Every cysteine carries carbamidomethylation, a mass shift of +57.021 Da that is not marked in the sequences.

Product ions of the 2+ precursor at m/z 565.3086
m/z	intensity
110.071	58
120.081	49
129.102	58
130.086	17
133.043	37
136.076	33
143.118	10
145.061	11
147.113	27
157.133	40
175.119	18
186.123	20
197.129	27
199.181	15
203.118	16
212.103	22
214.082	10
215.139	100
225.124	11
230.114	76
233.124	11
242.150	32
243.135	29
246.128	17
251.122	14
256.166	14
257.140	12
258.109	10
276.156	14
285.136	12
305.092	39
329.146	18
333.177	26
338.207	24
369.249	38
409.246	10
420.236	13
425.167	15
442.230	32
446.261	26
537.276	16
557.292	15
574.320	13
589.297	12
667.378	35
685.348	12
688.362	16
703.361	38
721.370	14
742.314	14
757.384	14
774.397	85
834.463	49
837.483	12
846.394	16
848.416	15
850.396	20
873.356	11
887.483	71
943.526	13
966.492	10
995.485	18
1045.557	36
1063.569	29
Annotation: 276.16 y2; 333.18 y3; 446.26 y4; 574.32 y5; 703.36 y6; 774.40 y7; 887.48 y8; 243.14 b2; 557.29 y5-NH3; 685.35 y6-H2O; 225.12 b2-H2O; 338.21 b3-H2O; 409.25 b4-H2O; 215.14 a2; 329.15 AEQ internal; 442.23 LAEQ internal
First choice: EILAEQLGKE
Certainty: 99%
Alternatives: none found
Modified residues: none | Formula: C49H84N12O18 | Calculated mass: 1128.6027 Da | Mass error: -0.0 ppm | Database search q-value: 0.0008 | Order not fixed by the main ion series: E1-I2, K9-E10

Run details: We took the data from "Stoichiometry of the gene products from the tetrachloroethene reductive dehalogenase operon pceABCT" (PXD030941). Cleavage enzyme: trypsin. The data come from Orbitrap Exploris 480.